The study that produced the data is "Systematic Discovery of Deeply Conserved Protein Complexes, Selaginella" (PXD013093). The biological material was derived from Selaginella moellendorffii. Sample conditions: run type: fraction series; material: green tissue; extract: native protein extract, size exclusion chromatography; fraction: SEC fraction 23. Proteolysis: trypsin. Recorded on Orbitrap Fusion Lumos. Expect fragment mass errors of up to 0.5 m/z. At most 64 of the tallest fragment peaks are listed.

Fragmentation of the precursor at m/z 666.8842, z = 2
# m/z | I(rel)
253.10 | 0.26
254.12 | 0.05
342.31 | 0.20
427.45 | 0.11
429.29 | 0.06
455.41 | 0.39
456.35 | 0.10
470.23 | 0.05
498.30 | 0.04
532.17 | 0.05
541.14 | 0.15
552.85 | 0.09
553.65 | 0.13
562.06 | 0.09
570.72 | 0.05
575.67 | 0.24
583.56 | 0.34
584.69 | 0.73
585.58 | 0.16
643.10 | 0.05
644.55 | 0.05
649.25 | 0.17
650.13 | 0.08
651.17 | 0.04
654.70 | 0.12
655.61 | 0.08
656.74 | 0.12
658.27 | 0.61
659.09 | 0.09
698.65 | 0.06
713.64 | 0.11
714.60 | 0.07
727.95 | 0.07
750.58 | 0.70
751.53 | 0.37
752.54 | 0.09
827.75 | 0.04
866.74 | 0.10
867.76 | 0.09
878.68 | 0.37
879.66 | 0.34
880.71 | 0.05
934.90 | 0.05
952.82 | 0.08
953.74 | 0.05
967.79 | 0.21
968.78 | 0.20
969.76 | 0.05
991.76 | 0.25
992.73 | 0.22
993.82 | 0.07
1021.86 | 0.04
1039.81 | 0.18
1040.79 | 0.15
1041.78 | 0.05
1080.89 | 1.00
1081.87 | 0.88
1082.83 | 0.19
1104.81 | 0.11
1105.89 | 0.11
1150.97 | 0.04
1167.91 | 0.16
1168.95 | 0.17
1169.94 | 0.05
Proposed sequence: LDILKPWTLSF
How sure: confident
Runners-up: -
Error: +3.7 ppm | Precursor neutral mass: 1331.754 Da | Termini: one end was not made by the enzyme | Residues whose order the peaks leave open: L1-D2, P6-W7
Fragment assignments: 1080.89 (b9), 584.69 (b10^2), 750.58 (y6), 658.27 (parent-18^2), 455.41 (b4), 878.68 (y7), 751.53 (y6 M+1), 583.56 (b5), 253.10 (y2), 991.76 (y8), 967.79 (b8), 342.31 (b3), 1167.91 (b10), 541.14 (b9^2), 427.45 (a4), 1104.81 (y9), 866.74 (b7), 456.35 (b4 M+1), 1150.97 (b10-17)